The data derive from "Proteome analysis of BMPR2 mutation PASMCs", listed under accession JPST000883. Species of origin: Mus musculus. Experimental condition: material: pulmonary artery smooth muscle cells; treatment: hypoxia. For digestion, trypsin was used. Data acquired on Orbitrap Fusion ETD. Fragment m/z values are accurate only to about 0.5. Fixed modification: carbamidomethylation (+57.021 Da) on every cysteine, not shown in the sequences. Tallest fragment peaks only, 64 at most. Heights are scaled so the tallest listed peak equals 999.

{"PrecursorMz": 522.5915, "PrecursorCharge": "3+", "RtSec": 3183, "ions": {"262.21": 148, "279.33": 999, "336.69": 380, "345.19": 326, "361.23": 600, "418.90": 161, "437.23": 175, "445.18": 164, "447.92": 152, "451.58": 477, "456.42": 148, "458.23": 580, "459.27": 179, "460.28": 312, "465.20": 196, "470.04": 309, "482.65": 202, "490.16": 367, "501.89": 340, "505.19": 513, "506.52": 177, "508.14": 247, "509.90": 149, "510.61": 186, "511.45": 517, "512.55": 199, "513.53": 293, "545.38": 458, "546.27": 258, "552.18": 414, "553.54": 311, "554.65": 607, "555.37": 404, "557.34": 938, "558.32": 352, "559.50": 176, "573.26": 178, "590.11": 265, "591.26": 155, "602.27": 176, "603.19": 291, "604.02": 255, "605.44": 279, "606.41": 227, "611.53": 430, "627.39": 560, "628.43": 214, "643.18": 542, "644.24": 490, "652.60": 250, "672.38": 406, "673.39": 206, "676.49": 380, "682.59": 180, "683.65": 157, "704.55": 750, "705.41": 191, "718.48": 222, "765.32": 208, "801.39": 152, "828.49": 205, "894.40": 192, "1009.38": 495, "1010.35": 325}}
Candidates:
1. SAWLSGYEDPVVSR 0.99
Modified residues: none
Elemental formula: C70H104N18O23
Theoretical neutral mass: 1564.7522 Da
Precursor mass error: +0.3 ppm
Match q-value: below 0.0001
Matched peaks:
| m/z | ion |
|---|---|
| 262.21 | y(2) |
| 279.33 | y(5)++ |
| 336.69 | y(6)++ |
| 345.19 | b(3) |
| 361.23 | y(3) |
| 447.92 | b(8)++ |
| 458.23 | b(4) |
| 459.27 | b(4) iso1 |
| 460.28 | y(4) |
| 482.65 | y(8)++ |
| 505.19 | b(9)++ |
| 511.45 | y(9)++ |
| 545.38 | b(5) |
| 554.65 | y(10)++ |
| 557.34 | y(5) |
| 558.32 | y(5) iso1 |
| 602.27 | b(6) |
| 603.19 | b(11)++ |
| 611.53 | y(11)++ |
| 672.38 | y(6) |
| 673.39 | y(6) iso1 |
| 704.55 | y(12)++ |
| 765.32 | b(7) |
| 801.39 | y(7) |
| 894.40 | b(8) |
| 1009.38 | b(9) |
| 1010.35 | b(9) iso1 |